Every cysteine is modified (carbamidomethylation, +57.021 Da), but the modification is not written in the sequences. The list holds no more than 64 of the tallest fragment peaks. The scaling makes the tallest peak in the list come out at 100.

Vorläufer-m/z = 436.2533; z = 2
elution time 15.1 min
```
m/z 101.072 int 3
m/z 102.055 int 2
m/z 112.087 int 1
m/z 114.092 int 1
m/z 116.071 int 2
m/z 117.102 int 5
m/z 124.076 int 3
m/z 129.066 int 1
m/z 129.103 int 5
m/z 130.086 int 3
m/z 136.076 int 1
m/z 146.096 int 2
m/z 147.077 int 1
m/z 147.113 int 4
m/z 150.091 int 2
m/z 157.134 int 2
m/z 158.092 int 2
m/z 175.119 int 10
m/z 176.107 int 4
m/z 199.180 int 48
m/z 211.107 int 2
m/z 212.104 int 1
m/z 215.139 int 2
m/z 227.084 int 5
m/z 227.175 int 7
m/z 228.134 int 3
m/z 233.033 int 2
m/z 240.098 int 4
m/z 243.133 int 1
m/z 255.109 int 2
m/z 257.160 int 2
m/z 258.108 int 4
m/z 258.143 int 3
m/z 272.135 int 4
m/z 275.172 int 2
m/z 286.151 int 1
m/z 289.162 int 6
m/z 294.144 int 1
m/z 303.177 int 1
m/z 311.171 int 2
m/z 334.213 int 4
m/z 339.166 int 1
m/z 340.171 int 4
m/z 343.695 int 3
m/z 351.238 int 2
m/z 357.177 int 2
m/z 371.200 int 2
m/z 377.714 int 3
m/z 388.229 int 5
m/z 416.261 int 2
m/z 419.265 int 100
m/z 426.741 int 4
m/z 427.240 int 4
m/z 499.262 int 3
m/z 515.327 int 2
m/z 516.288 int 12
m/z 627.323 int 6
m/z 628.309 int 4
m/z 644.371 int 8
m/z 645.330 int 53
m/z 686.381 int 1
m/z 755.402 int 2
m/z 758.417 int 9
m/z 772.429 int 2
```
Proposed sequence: LIEQVNR [very high]
Mods: none; Calculated monoisotopic mass: 870.4923 Da; Error: -0.3 ppm; Order not fixed by the main ion series: none
Identified fragments:
101.072 → imm Q
102.055 → imm E
112.087 → imm R-NH3
158.092 → y1-NH3
175.119 → y1
199.180 → a2
215.139 → internal IE-CO
227.175 → b2
228.134 → internal QV
240.098 → internal EQ-H2O
243.133 → internal IE
258.108 → internal EQ
272.135 → y2-NH3
289.162 → y2
339.166 → internal EQV-H2O
357.177 → internal EQV
371.200 → y3-NH3
388.229 → y3
499.262 → y4-NH3
516.288 → y4
627.323 → y5-H2O
628.309 → y5-NH3
645.330 → y5
758.417 → y6

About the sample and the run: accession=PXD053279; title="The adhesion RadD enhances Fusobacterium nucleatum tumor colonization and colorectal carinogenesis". Sample from Homo sapiens. The sample was digested using trypsin. Setup: Q Exactive HF, HCD.